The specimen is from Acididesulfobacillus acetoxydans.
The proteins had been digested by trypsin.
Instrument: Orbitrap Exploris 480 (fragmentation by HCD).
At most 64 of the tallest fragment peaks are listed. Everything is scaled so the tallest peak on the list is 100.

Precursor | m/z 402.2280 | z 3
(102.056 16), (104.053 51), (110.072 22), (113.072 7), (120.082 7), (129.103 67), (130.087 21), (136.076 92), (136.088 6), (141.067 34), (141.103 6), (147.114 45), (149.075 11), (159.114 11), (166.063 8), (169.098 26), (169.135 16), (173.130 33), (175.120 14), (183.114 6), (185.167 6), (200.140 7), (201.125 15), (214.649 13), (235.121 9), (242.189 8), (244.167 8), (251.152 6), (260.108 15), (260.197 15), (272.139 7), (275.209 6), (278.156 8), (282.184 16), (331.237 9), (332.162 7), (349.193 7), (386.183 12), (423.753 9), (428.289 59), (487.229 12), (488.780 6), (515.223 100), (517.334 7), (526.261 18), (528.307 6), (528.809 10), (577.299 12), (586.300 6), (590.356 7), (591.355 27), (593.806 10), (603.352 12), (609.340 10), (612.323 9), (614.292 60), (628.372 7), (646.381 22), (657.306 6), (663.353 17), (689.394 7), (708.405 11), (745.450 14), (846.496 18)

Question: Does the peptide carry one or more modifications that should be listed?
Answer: No, there is none to report.

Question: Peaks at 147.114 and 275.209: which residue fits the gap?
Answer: Gap: 128.095 | Match: lysine (K) | Residue mass: 128.095

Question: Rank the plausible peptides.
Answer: MQVTVEEIKK, 0.99

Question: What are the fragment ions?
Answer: 102.056 E immonium, 104.053 M immonium, 129.103 y1-18, 130.087 y1-17, 147.114 y1, 260.108 b2, 275.209 y2, 423.753 y7(2+), 517.334 y4, 528.307 y9-18(2+), 628.372 y5-18, 646.381 y5, 745.450 y6, 846.496 y7

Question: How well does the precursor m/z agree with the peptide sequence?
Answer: The calculated m/z is 402.2250, so the error is +7.3 ppm.

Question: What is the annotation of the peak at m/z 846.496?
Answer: Peak m/z 846.496 -> y7: the last 7 residues (TVEEIKK), charge 1+.

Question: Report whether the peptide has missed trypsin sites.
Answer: 1; cleavage was missed after K9.